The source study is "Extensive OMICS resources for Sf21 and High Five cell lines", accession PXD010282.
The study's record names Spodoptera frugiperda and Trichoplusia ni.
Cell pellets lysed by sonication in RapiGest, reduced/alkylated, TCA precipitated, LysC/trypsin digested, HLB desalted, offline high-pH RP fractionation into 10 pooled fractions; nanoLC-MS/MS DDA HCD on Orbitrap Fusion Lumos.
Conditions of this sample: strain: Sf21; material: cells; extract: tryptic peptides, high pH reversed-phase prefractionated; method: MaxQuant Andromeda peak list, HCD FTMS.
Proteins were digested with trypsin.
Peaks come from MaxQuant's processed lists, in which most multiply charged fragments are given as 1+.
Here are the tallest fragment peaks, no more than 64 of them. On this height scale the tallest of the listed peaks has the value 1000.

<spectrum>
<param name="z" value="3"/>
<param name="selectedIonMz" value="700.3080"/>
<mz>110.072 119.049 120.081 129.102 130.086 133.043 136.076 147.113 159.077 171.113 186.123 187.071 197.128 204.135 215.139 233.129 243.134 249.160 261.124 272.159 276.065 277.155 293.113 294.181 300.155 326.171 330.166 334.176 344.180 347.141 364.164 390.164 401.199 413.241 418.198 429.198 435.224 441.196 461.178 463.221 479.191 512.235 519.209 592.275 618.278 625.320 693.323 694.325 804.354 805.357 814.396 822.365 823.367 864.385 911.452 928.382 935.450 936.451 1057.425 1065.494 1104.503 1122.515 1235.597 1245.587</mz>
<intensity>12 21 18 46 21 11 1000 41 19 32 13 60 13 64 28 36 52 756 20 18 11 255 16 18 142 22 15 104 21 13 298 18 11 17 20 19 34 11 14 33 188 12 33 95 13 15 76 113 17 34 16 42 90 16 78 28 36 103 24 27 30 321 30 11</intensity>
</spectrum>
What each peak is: 110.072 = imm H; 120.081 = imm F; 129.102 = y_1-H2O; 130.086 = y_1-NH3; 136.076 = imm Y; 147.113 = y_1; 197.128 = y_3²⁺; 233.129 = a_2; 261.124 = b_2; 277.155 = y_2-NH3; 294.181 = y_2; 326.171 = y_5²⁺; 390.164 = internal PYE; 519.209 = internal PYEE; 618.278 = internal PYEEV; 814.396 = y_6; 864.385 = b_8-CH4SO; 911.452 = y_7; 928.382 = b_8; 1057.425 = b_9
Interpretation: M[Oxidation]IQHTADDEMPYEEVFK (prob. 0.90)
PTMs: oxidation on M1
Formula: C91H135N21O32S2
Theoretical neutral mass: 2097.9023 Da
Backbone bonds with an ion: 9 of 16
Protein: Uncharacterized protein LOC118279006 (LOC118279006, A0A9R0F3W3)
Observed mass: 2097.902 Da
Specificity: one end was not made by the enzyme
Order not shown by the fragments: M1-I2, Q3-D8